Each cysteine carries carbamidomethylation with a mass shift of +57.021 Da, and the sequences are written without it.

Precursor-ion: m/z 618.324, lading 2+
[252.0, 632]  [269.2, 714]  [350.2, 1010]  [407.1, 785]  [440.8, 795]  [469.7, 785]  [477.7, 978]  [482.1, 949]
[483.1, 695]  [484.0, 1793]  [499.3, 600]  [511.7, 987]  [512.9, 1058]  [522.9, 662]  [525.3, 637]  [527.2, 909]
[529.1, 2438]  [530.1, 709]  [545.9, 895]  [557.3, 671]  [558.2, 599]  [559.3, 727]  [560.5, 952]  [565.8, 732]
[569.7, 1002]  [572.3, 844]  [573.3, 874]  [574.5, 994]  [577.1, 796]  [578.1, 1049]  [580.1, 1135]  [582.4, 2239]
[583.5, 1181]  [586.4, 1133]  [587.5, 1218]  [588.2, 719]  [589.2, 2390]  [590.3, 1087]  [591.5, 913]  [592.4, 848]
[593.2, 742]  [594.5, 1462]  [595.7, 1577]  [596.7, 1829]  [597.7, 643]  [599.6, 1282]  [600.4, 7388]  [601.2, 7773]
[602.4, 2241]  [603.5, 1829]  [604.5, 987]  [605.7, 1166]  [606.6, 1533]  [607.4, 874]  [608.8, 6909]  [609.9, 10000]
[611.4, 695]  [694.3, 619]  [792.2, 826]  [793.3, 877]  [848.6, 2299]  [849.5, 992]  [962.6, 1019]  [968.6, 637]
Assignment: WSNPEFSLKK (0.90)
Modified residues: none; Intensity explained: 5%; Protein: ATPase family AAA domain-containing protein 5 (ATAD5, Q96QE3); Location: 953-962; Protein's organism: Homo sapiens; Measured neutral mass: 1234.633 Da
Matched peaks: 962.6 = y8, 482.1 = y8++, 525.3 = y9++, 848.6 = y7 or b7

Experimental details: This sample is of Homo sapiens origin. HEK293T nuclear extracts, Strep-Tactin pull-down of Strep-tagII-ATAD5, desthiobiotin elution, SDS-PAGE, in-gel trypsin digestion; EASY-nLC 1200 with PepMap C18 column, Orbitrap Fusion Lumos MS/MS. Conditions of this sample: strain: HEK293T; material: nuclear extract; treatment: bait Strep-tagII-ATAD5; extract: Strep-Tactin pull-down. Proteins were cut into peptides with trypsin. Instrument = Orbitrap Fusion Lumos; fragmentation = CID. MS2 resolution: low (0.5 m/z tolerance).